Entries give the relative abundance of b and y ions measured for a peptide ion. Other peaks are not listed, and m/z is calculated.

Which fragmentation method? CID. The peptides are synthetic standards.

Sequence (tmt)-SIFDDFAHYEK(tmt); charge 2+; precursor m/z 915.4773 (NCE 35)
317.202 8 b1
376.276 33 y1
430.286 13 b2
505.318 20 y2
512.277 1 y6 2+
569.790 1 y7 2+
577.355 11 b3
581.790 3 b8 2+
627.304 1 y8 2+
663.322 2 b9 2+
668.382 45 y3
692.382 83 b4
700.838 5 y9 2+
727.843 5 b10 2+
757.380 7 y10 2+
805.441 42 y4
807.409 100 b5
876.478 30 y5
954.477 22 b6
1023.546 80 y6
1025.514 41 b7
1138.573 76 y7
1162.573 27 b8
1253.600 15 y8
1325.636 12 b9
1400.668 20 y9
1454.679 23 b10
1513.752 7 y10

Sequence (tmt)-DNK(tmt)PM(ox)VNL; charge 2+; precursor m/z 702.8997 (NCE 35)
246.145 2 y2
345.197 63 b1
457.279 6 b4 2+
459.240 14 b2
473.783 1 y6 2+
492.249 2 y4
530.805 49 y7 2+
580.331 79 b6 2+
589.301 23 y5
637.352 100 b7 2+
816.498 60 b3
946.559 7 y6
1060.586 38 b5
1159.655 4 b6

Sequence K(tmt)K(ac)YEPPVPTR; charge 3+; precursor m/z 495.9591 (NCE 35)
264.689 5 b2 2+
285.174 1 y5 2+
333.700 100 y6 2+
346.221 18 b3 2+
373.219 11 y3
398.222 4 y7 2+
410.742 64 b4 2+
459.268 10 b5 2+
472.288 2 y4
479.753 7 y8 2+
528.371 15 b2
557.329 18 b7 2+
569.341 6 y5
656.379 2 b9 2+
666.393 55 y6
691.434 4 b3
795.436 3 y7
820.477 28 b4
958.499 1 y8

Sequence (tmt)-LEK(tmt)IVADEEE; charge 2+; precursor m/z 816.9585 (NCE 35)
343.254 2 b1
472.297 17 b2
521.173 15 y4
556.876 9 b6 2+
614.389 100 b7 2+
678.911 29 b8 2+
743.432 24 b9 2+
829.555 2 b3
942.639 3 b4
1041.707 4 b5
1112.744 2 b6
1161.620 3 y8
1227.771 2 b7
1290.663 2 y9

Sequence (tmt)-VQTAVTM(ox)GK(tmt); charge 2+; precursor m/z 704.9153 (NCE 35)
329.239 73 b1
376.276 23 y1
433.297 43 y2
457.297 57 b2
540.800 5 y8 2+
558.345 52 b3
580.333 18 y3
629.382 93 b4
681.380 70 y4
728.450 100 b5
780.449 43 y5
829.498 43 b6
851.486 39 y6
952.534 43 y7
976.534 16 b7
1033.555 16 b8
1080.592 95 y8

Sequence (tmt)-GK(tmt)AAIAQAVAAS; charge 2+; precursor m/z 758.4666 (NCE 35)
485.826 4 b6 2+
549.855 30 b7 2+
585.374 76 b8 2+
634.908 88 b9 2+
670.427 100 b10 2+
705.945 63 b11 2+
786.524 2 b4
899.608 5 b5
970.645 5 b6
1098.703 3 b7
1169.741 3 b8
1268.809 1 b9

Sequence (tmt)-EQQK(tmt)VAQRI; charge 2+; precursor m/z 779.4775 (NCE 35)
288.203 2 y2
359.213 12 b1
416.262 3 y3
472.316 2 y6 2+
487.271 25 b2
536.332 11 b5 2+
571.850 10 b6 2+
586.367 9 y5
600.375 30 y8 2+
615.330 6 b3
635.880 26 b7 2+
713.930 100 b8 2+
943.625 10 y6
972.588 11 b4
1071.656 21 b5
1142.693 9 b6
1199.742 13 y8
1270.752 9 b7

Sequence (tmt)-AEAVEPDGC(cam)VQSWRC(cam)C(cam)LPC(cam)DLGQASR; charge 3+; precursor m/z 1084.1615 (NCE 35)
430.250 12 b2
501.287 13 b3
502.235 3 y9 2+
518.268 1 y5
600.355 14 b4
631.352 53 y6
729.398 32 b5
746.379 1 y7
796.858 1 y13 2+
826.451 1 b6
889.898 2 y14 2+
906.410 1 y8
907.938 4 b14 2+
941.478 42 b7
987.954 1 b15 2+
997.443 2 y16 2+
998.499 2 b8
1003.463 12 y9
1046.977 1 y17 2+
1067.969 5 b16 2+
1116.547 5 y10
1124.511 9 b17 2+
1126.993 1 y18 2+
1155.503 100 y19 2+
1158.530 2 b9
1213.017 2 y20 2+
1253.053 7 b19 2+
1257.598 3 b10
1261.543 38 y21 2+
1276.577 2 y11
1310.566 65 b20 2+
1326.065 7 y22 2+
1367.108 3 b21 2+
1375.599 8 y23 2+
1385.657 5 b11
1411.117 13 y24 2+
1436.608 3 y12
1459.648 3 b23 2+
1472.689 1 b12
1475.639 7 y25 2+
1495.167 2 b24 2+
1538.683 5 b25 2+